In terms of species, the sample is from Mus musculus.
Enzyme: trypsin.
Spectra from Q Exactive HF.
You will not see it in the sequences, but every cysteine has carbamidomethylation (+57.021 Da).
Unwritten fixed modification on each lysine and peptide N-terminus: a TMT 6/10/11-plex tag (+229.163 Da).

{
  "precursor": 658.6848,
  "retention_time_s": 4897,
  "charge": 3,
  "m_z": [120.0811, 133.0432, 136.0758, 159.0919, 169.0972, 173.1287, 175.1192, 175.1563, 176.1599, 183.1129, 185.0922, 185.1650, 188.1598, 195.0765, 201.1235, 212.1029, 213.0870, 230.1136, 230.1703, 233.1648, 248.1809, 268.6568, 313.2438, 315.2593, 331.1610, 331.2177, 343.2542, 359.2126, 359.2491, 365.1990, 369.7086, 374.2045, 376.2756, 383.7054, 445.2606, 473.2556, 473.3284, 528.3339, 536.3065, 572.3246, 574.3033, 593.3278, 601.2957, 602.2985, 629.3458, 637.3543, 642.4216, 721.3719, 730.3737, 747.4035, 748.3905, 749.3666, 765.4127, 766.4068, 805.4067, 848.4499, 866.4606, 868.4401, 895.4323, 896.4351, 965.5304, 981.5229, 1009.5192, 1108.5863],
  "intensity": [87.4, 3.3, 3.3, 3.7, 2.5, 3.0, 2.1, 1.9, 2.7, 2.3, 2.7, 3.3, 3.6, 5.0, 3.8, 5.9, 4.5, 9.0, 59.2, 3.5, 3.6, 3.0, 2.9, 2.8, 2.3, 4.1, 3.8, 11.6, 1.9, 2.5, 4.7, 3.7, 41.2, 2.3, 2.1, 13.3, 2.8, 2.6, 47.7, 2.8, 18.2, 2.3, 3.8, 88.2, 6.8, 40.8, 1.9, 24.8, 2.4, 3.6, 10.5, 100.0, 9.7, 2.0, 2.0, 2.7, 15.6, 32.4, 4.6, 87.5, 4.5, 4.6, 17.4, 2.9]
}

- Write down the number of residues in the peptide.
  Its length is 12 residues.

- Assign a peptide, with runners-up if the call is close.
  ENEFFIVTQTCK
Assignment confidence: almost certain

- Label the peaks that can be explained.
  m/z 120.0811: immonium F
m/z 133.0432: immonium C(cam)
m/z 173.1287: VT-CO internal
m/z 183.1129: VT-H2O internal
m/z 201.1235: VT internal
m/z 212.1029: TQ-H2O internal
m/z 230.1136: TQ internal
m/z 230.1703: whole tag
m/z 268.6568: y2++
m/z 331.1610: TQT internal
m/z 331.2177: a1
m/z 359.2126: b1
m/z 359.2491: y1-NH3
m/z 374.2045: y4-H2O++
m/z 376.2756: y1
m/z 445.2606: a2
m/z 473.2556: b2
m/z 536.3065: y2
m/z 574.3033: a3
m/z 602.2985: b3
m/z 637.3543: y3
m/z 721.3719: a4
m/z 747.4035: y4-H2O
m/z 748.3905: y4-NH3
m/z 749.3666: b4
m/z 765.4127: y4
m/z 848.4499: y5-H2O
m/z 866.4606: y5
m/z 868.4401: a5
m/z 896.4351: b5
m/z 965.5304: y6
m/z 981.5229: a6
m/z 1009.5192: b6
m/z 1108.5863: b7

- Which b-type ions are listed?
  b1, b2, b3, b4, b5, b6 and b7.

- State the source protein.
  Kininogen-1 (Kng1, O08677), residues 115 to 126.